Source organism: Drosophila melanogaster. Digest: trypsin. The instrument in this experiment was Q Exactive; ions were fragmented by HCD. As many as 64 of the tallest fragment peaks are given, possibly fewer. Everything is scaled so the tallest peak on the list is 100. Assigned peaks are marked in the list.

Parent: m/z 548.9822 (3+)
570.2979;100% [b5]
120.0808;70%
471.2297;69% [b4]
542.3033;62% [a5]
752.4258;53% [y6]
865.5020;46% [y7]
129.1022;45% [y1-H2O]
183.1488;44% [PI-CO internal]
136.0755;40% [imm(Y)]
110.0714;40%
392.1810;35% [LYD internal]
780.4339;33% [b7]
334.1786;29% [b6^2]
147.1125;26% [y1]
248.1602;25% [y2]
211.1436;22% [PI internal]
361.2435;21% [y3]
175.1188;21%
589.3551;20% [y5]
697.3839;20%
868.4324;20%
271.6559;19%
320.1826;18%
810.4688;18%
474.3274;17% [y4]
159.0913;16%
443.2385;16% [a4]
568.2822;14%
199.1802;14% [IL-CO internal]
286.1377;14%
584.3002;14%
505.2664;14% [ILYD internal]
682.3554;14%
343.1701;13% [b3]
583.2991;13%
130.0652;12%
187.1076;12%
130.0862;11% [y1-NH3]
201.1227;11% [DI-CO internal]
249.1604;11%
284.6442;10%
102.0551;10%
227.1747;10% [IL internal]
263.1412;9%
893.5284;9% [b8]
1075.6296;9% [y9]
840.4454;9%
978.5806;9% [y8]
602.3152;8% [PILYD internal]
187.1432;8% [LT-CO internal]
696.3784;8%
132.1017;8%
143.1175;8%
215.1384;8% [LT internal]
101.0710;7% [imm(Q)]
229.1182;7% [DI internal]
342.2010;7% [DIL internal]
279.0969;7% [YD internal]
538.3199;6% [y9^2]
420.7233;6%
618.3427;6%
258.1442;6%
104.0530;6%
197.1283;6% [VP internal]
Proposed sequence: ARDQVPILYDILTK
Estimated confidence: 99%
Modifications: none
Molecular formula: C75H125N19O22
Calculated monoisotopic mass: 1643.9247 Da
Error: +0.1 ppm
Intensity explained: 67%
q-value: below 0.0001
Protein: RNA cytidine acetyltransferase (l(1)G0020, Q9W3C1)
Protein positions: 33-46
Taxon: Drosophila melanogaster
Observed mass: 1643.925 Da
Residues whose order the peaks leave open: A1-D3